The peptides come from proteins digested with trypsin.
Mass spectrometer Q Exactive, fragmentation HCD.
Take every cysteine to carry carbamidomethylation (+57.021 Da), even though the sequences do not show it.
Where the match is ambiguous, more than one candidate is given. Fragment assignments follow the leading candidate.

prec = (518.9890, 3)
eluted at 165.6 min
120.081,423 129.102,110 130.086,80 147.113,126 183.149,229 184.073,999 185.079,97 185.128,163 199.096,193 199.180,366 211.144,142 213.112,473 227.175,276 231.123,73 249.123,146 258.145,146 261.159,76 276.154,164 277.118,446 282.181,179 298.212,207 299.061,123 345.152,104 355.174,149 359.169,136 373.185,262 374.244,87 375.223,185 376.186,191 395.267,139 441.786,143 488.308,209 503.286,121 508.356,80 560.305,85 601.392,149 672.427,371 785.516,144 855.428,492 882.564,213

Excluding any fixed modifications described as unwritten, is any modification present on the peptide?
No, there is none to report.

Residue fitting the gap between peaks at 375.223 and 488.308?
With a residue mass of 113.084, leucine or isoleucine (L/I) matches the gap of 113.085.

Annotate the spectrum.
y1 +K: 147.11
y2 +E: 276.15
y3 +V: 375.22
y4 +L: 488.31
y5 +L: 601.39
y6 +A: 672.43
y7 +L: 785.52
y8 +P: 882.56
y8(2+): 441.79
b2 +LL: 227.18
b3 +F: 374.24
b4 +E: 503.29
y1-H2O: 129.10
y1-NH3: 130.09
y2-H2O: 258.15
a2: 199.18
internal APL: 282.18
internal LAL: 298.21
internal FEV: 376.19
internal PLAL: 395.27
imm(F): 120.08

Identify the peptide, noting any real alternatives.
1) LLFEVAPLALLVEK - 0.99

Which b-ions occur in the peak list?
b2, b3 and b4.